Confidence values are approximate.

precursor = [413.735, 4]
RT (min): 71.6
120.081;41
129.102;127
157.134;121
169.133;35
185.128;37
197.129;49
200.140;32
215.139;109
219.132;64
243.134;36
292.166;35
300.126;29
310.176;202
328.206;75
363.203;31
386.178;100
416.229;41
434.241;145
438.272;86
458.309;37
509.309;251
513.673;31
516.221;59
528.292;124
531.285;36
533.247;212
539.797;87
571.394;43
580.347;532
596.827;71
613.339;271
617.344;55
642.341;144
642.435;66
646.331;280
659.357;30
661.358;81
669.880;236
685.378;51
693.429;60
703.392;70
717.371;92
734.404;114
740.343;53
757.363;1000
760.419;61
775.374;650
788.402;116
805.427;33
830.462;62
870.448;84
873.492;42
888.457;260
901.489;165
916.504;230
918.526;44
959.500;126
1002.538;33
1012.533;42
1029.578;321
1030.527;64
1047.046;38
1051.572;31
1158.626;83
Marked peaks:
mz,ion
120.081,Imm-F
129.102,y1-H2O
157.134,a2
185.128,b2
292.166,y2-H2O
310.176,y2
363.203,int. AKY
386.178,int. RND
434.241,int. AAKY
438.272,y3
509.309,y4
533.247,int. FRND
580.347,y5
613.339,y10^2
669.880,y11^2
693.429,y6
734.404,y12^2
959.500,b8
ID: ALELFRNDIAAKYK
Confidence: very high
Theoretical neutral mass: 1650.9093 Da | Share of listed intensity explained: 34% | Bonds covered: 8 of 13 | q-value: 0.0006 | Neutral mass: 1650.911 Da

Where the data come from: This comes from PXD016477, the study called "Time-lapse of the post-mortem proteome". The sample was taken from Mus musculus. Recorded for this sample: strain: CBB6F1; material: mandible (dentary); genotype: wild type; treatment: post-mortem at 21 °C; time: 24 h post-mortem. Digestion: trypsin. Spectra were acquired on Q Exactive.